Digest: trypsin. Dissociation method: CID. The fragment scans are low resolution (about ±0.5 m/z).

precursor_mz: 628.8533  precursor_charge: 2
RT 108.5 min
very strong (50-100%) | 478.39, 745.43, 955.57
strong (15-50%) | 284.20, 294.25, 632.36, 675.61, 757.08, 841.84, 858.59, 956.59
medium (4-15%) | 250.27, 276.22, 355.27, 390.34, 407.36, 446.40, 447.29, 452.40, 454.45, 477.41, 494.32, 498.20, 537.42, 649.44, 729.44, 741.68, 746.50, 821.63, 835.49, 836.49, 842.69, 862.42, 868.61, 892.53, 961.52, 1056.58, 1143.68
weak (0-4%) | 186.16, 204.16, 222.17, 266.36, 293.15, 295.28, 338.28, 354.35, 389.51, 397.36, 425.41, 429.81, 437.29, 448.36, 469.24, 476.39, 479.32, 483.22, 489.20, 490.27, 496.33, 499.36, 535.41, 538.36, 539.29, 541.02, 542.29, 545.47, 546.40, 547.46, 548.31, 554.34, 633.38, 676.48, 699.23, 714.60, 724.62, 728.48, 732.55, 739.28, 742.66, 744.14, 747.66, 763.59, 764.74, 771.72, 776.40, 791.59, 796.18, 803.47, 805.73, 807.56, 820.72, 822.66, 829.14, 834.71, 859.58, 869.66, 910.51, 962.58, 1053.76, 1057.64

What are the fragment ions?
204.16 y2 +GK, 390.34 y3 +W, 447.29 y4 +G, 632.36 y6 +NA, 745.43 y7 +L, 858.59 y8 +I, 955.57 y9 +P, 478.39 y9 2+, 1056.58 y10 +T, 1143.68 y11 +S, 186.16 y2-H2O, 284.20 b3-H2O, 494.32 b5-H2O, 448.36 y4 iso1, 633.38 y6 iso1, 746.50 y7 iso1, 859.58 y8 iso1, 956.59 y9 iso1, 1057.64 y10 iso1

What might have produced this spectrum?
ISTPILNAGWGK [high]

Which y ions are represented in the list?
y2, y3, y4, y6, y7, y8, y9, y10 and y11.